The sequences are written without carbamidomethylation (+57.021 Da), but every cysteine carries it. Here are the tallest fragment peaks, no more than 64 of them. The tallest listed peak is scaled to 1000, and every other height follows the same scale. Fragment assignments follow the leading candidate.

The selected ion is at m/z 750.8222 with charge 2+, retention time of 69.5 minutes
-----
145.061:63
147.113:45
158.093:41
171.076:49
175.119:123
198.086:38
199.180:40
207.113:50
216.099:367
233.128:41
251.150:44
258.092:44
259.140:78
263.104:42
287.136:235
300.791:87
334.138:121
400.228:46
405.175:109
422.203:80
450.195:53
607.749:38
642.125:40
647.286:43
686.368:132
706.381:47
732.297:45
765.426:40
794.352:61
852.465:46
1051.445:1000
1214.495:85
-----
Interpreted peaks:
| m/z | ion |
|---|---|
| 175.119 | y1 +R |
| 400.228 | y3 +PQ |
| 647.286 | y5 +CS |
| 794.352 | y6 +F |
| 1051.445 | y8 +PC |
| 1214.495 | y9 +Y |
| 607.749 | y9(2+) |
| 145.061 | b2 +SG |
| 216.099 | b3 +A |
| 287.136 | b4 +A |
| 450.195 | b5 +Y |
| 158.093 | y1-17 |
| 198.086 | b3-18 |
| 259.140 | a4 |
| 422.203 | a5 |
| 258.092 | internal-PC |
Rank 1: SGAAYPCFCSPQR
Assignment confidence: 0.99
Other candidates: nothing close
Mods: only the fixed ones
Theoretical neutral mass: 1499.6286 Da
Precursor mass error: +0.9 ppm
Cleavages seen: 8 of 12
Precursor neutral mass: 1499.630 Da
Order not fixed by the main ion series: S1-G2, P6-C7, C9-S10, P11-Q12

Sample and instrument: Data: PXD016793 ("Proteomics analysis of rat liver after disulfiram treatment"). The specimen is from Rattus norvegicus. Recorded for this sample: strain: Sprague-Dawley; material: liver; treatment: none (standard diet alone); dose: 0 mg/kg body weight; medium: standard diet; time: 12 weeks. The proteins underwent trypsin digestion. Acquisition details: instrument Q Exactive, fragmentation HCD.